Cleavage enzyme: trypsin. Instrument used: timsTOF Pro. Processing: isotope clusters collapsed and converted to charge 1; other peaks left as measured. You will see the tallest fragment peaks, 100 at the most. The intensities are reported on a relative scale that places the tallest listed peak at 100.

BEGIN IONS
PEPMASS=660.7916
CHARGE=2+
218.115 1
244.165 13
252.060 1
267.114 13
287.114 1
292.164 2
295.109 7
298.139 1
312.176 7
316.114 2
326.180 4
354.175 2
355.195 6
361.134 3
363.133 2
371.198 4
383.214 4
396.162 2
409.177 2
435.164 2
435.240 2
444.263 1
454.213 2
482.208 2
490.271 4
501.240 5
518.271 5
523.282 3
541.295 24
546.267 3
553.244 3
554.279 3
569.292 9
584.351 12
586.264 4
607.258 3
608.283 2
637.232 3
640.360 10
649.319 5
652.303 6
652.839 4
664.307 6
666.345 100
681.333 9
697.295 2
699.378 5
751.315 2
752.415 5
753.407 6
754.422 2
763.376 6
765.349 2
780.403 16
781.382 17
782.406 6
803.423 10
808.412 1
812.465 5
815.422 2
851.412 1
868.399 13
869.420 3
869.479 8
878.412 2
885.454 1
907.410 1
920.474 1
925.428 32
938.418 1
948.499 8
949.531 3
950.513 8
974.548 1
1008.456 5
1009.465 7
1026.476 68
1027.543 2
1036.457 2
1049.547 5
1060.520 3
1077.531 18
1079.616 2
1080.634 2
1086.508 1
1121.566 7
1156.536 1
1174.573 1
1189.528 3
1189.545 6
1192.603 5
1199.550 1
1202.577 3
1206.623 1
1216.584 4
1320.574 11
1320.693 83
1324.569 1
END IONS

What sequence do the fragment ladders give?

The precursor sits at m/z 660.7916 with charge 2+, so the neutral mass is 1319.569 Da.

y series, read from the C-terminus, starting from water plus a proton (19.018):
y2 312.176: +293.158 = a gap that may be H + R (this step gives no order)
y3 383.214: +71.038 = A
y4 569.292: +186.078 = W
y5 666.345: +97.053 = P
y6 781.382: +115.037 = D
y7 868.399: +87.017 = S
y8 925.428: +57.029 = G
y9 1026.476: +101.048 = T
y10 1189.545: +163.069 = Y
Whole peptide (MH+) minus the last y ion: 131.03 = M

Stepping through the b ions from the N-terminus, beginning from a proton (1.007):
b2 295.109: +294.102 = a gap that may be F + M(+15.99), or M + Y (this step gives no order)
b3 396.162: +101.053 = T

From these steps alone: MYTGSDPWA<gap 293.158>.

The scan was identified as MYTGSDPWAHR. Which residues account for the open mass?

The gap of 293.158 is HR, calculated 293.160.
The peptide's calculated mass is 1319.572 Da.

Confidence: secure
Annotation: 267.114 [a2]; 295.109 [b2]; 312.176 [y2]; 361.134 [internal-TGSD]; 383.214 [y3]; 396.162 [b3]; 435.164 [b4-H2O]; 454.213 [y8-H2O²⁺]; 569.292 [y4]; 586.264 [y10-H2O²⁺]; 637.232 [b6-H2O]; 649.319 [y5-NH3]; 666.345 [y5]; 763.376 [y6-H2O]; 781.382 [y6]; 868.399 [y7]; 907.410 [y8-H2O]; 925.428 [y8]; 1008.456 [y9-H2O]; 1009.465 [y9-NH3]; 1026.476 [y9]; 1189.545 [y10]; 1320.574 [prec]